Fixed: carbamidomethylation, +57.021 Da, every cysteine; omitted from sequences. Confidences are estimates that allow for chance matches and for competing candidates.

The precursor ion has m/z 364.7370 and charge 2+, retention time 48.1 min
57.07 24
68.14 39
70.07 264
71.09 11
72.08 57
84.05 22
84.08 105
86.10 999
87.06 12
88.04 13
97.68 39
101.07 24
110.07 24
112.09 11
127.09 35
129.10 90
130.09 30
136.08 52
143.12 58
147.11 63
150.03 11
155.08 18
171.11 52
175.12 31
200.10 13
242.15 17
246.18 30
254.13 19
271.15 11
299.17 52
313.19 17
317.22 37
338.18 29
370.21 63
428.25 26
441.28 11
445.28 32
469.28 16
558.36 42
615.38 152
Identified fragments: imm V (72.08), imm Q-NH3 (84.05), imm K-NH3 (84.08), imm L/I (86.10), imm Q (101.07), y1-H2O (129.10), y1-NH3 (130.09), a2 (143.12), y1 (147.11), b2 (171.11), int(QA) (200.10), int(IQ) (242.15), y2 (246.18), int(GIQ) (299.17), int(IQA) (313.19), y3 (317.22), int(GIQA) (370.21), y4-NH3 (428.25), y4 (445.28), y5 (558.36), y6 (615.38)
Candidate sequences:
  LGIQAVK (99%)
Modified residues: none
Chemical formula: C33H61N9O9
Explained intensity: 75%
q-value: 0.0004
Protein match: Uncharacterized protein (LtaPh_3120300, A0A640KQ07)
Protein's organism: Leishmania tarentolae
Measured neutral mass: 727.459 Da
Stretches of unproven order: none

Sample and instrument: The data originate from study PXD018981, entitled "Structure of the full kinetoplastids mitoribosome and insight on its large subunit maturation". Species in the dataset: Leishmania tarentolae and Trypanosoma cruzi cruzi. Proteins were digested with trypsin. The mass spectrometer used was Q Exactive, with HCD as the fragmentation method.